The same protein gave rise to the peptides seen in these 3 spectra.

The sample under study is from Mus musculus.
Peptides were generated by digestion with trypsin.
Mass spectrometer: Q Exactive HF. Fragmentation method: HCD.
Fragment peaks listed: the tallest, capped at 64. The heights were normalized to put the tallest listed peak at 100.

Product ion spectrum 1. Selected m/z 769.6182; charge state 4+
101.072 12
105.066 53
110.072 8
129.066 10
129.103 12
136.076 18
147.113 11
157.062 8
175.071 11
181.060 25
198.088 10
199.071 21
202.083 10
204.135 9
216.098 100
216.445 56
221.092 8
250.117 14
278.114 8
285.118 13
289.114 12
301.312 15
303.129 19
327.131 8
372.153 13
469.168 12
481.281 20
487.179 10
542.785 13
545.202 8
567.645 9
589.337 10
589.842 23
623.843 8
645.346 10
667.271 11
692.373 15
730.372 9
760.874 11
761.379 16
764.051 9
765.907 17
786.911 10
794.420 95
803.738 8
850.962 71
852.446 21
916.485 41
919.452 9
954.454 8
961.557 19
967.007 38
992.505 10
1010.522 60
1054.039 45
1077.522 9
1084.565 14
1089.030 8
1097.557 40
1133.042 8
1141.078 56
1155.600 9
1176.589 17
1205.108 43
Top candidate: SQSSNYGASSSSTMIGFHVADSLRRSNTK (99%)
Peaks accounted for: immonium Q (101.072); immonium H (110.072); internal GA (129.066); y1-H2O (129.103); immonium Y (136.076); y1 (147.113); internal SS-H2O (157.062); internal SS (175.071); b2-H2O (198.088); b2-NH3 (199.071); internal SN (202.083); b2 (216.098); internal YG (221.092); internal NY-CO (250.117); internal NY (278.114); b3-H2O (285.118); internal SSN (289.114); b3 (303.129); b4-H2O (372.153); y8^2+ (481.281); b5-NH3 (487.179); y15^3+ (567.645); y11^2+ (623.843); b6 (667.271); y12^2+ (692.373); y13^2+ (765.907); y14^2+ (794.420); y23^3+ (803.738); y15^2+ (850.962); y16^2+ (916.485); y8 (961.557); y17^2+ (967.007); y18^2+ (1010.522); y19^2+ (1054.039); y20-NH3^2+ (1089.030); y20^2+ (1097.557); y21^2+ (1141.078); y22^2+ (1176.589); y23^2+ (1205.108)

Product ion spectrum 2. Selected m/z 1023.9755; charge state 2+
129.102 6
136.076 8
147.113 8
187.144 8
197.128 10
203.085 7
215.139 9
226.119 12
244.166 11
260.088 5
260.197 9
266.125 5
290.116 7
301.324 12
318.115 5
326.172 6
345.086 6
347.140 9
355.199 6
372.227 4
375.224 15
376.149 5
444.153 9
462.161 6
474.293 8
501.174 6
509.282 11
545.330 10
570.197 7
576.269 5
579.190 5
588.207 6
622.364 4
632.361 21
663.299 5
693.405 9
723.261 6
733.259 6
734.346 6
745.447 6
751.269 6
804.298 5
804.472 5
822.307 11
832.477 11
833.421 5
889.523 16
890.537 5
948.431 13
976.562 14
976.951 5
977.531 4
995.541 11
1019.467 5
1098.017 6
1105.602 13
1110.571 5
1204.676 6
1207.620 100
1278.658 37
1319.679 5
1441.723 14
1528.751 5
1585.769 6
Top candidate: GSVCDGSYAPDYSLSAVDLK (90%)
Peaks accounted for: y1-H2O (129.102); immonium Y (136.076); y1 (147.113); internal VC (203.085); b3-H2O (226.119); internal DGS (260.088); y2 (260.197); internal SVC (290.116); b4 (347.140); y3 (375.224); internal PDY (376.149); b5-H2O (444.153); b5 (462.161); y4 (474.293); b6-H2O (501.174); y5 (545.330); internal PDYSL (576.269); b7-H2O (588.207); y6 (632.361); internal PDYSLS (663.299); y7 (745.447); b8-H2O (751.269); b9-H2O (822.307); y8 (832.477); y9-H2O (977.531); y9 (995.541); y10 (1110.571); y11 (1207.620); y12 (1278.658); y13 (1441.723); y14 (1528.751); y15 (1585.769)

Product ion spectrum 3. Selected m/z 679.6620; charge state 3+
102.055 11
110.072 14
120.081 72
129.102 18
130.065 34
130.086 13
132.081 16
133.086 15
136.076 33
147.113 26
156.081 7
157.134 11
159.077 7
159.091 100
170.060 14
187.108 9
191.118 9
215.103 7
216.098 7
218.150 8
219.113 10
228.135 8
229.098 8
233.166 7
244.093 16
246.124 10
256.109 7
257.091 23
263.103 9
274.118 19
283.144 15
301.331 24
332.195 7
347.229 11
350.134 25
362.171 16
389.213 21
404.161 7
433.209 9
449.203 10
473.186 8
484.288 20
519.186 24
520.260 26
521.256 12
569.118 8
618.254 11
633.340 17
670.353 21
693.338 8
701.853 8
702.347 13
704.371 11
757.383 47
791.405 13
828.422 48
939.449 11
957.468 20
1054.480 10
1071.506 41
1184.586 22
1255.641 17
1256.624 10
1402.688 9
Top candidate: WSFDVFALNEASGEHSLK (99%)
Peaks accounted for: immonium E (102.055); immonium H (110.072); immonium F (120.081); y1-H2O (129.102); y1-NH3 (130.086); y1 (147.113); internal AS (159.077); immonium W (159.091); internal DV-CO (187.108); internal FA-CO (191.118); internal DV (215.103); internal ASG (216.098); internal FA (219.113); internal LN (228.135); internal NE (244.093); a2 (246.124); b2-H2O (256.109); internal FD (263.103); b2 (274.118); internal FAL (332.195); y3 (347.229); internal SFD (350.134); internal FDV (362.171); internal DVFA (433.209); internal SFDV (449.203); y4 (484.288); y6 (670.353); y13-NH3^2+ (693.338); y13^2+ (701.853); y7 (757.383); y8 (828.422); y9-H2O (939.449); y9 (957.468); y10-NH3 (1054.480); y10 (1071.506); y11 (1184.586); y13 (1402.688)

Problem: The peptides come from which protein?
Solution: Dual specificity calcium/calmodulin-dependent 3',5'-cyclic nucleotide phosphodiesterase 1A (Pde1a, Q61481).

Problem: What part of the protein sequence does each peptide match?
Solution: WSFDVFALNEASGEHSLK (160-177), SQSSNYGASSSSTMIGFHVADSLRRSNTK (450-478), GSVCDGSYAPDYSLSAVDLK (479-498).

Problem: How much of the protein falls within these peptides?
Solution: Coverage: 67 of 545 residues, 12%.